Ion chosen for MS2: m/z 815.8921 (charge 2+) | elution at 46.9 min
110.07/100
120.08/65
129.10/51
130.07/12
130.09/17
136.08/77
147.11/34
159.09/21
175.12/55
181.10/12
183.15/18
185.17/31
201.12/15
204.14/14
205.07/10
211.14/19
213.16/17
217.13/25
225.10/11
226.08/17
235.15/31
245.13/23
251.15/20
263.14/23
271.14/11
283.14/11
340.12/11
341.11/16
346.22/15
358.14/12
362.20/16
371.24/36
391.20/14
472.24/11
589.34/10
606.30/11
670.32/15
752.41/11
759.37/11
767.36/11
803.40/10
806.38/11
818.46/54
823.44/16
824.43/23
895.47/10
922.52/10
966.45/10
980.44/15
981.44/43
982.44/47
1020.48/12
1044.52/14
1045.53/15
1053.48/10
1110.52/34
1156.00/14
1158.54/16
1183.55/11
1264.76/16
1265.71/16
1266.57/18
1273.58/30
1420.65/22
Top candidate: IPFYGSYTESDPVR
Certainty: firm, 99%
PTMs: none; Molecular formula: C75H107N17O24; Monoisotopic mass: 1629.7675 Da; Error: +1.3 ppm; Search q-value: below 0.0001
Fragment matches:
immonium F: 120.08
immonium Y: 136.08
y1: 175.12
a2: 183.15
b2: 211.14
y3: 371.24
y7: 803.40
y8: 966.45
y9: 1053.48
y10: 1110.52
y11: 1273.58
y12: 1420.65

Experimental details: Proteins were cut into peptides with trypsin. Ions fragmented via HCD.